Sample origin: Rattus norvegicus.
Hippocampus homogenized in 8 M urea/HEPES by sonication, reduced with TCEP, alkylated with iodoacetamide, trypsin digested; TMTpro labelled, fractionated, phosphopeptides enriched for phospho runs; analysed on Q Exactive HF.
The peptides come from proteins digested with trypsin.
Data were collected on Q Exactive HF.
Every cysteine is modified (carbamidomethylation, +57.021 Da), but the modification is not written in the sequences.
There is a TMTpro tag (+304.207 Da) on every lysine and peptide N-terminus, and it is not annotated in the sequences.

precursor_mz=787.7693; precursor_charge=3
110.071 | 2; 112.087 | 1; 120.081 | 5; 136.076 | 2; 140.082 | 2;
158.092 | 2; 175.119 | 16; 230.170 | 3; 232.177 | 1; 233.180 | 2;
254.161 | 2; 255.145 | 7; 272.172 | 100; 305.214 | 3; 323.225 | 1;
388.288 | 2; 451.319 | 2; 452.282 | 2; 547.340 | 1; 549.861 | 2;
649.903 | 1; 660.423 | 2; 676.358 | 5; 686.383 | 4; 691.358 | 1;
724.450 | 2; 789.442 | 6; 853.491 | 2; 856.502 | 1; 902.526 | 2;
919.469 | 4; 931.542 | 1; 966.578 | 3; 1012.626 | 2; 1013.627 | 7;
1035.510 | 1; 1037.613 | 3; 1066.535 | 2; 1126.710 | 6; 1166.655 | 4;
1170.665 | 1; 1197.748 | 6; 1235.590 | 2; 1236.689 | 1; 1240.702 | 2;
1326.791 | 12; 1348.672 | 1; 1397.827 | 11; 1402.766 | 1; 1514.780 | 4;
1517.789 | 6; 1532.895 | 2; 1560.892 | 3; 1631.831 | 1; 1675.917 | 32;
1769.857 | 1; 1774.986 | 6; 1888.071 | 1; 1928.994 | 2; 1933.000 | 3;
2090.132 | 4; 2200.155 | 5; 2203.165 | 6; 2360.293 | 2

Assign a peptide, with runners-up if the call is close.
{"FKEIAEAYDVLSDPR": "99%"}

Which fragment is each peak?
- y(2), 272.17
- b(9), 1675.92
- y(1), 175.12
- b(6), 1326.79
- b(7), 1397.83
- y(2)-NH3, 255.15
- b(3), 1013.63
- b(10), 1774.99
- b(4), 1126.71
- b(5), 1197.75
- immonium F, 120.08
- y(6), 686.38
- b(13), 2090.13
- tag ion, 305.21
- b(8), 1560.89
- y(2)-H2O, 254.16
- b(1), 452.28
- y(11), 1235.59
- immonium Y, 136.08
- y(1)-NH3, 158.09
- a(8), 1532.90
- y(9), 1035.51
- y(12), 1348.67
- b(11), 1888.07
- immonium R-NH3, 112.09

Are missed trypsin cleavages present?
Total missed: 1 (after K2).

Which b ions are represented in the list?
b1, b3, b4, b5, b6, b7, b8, b9, b10, b11 and b13.

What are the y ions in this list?
y1, y2, y6, y9, y11 and y12.